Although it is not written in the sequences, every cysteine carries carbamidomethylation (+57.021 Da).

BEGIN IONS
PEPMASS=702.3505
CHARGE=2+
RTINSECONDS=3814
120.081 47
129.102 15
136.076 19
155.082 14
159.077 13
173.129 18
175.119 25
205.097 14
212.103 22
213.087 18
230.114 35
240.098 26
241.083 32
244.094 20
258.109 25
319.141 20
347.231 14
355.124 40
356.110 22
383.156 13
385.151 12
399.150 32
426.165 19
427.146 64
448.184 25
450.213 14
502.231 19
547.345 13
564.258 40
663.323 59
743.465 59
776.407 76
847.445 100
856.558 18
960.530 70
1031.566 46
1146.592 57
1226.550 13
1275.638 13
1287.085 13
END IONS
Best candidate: QEN[Deamidated]ALAIVNSGMR
Conf.: confident
Also possible: nothing close
Chemical formula: C57H98N18O21S
Theoretical neutral mass: 1402.6875 Da
Precursor error: -0.7 ppm
Explained intensity: 63%
Bond coverage: 10 of 12
From protein: Aldehyde oxidase (AOX1, Q06278)
Position in protein: 434-446
Order taken from the database: S10-M12
Annotation: y1 (175.119) | a2 (230.114) | b2-H2O (240.098) | b2-NH3 (241.083) | b2 (258.109) | b3-H2O (355.124) | b3-NH3 (356.110) | b4-H2O (426.165) | b4-NH3 (427.146) | y4 (450.213) | y5 (564.258) | y6 (663.323) | y7 (776.407) | y8 (847.445) | y9 (960.530) | y10 (1031.566) | y11 (1146.592) | y12 (1275.638)

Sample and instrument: The sample material stems from Homo sapiens. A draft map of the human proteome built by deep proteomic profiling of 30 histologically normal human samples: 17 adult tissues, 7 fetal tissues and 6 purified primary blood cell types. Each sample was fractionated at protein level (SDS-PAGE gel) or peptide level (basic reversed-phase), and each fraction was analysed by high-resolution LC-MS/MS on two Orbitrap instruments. Recorded for this sample: clinical group: histologically normal; time: adult; material: liver; extract: basic reversed-phase peptide fractionation; method: basic reversed-phase fractionation, LTQ Orbitrap Elite; fraction: 12. Cleavage enzyme: trypsin. Fragmentation technique: HCD.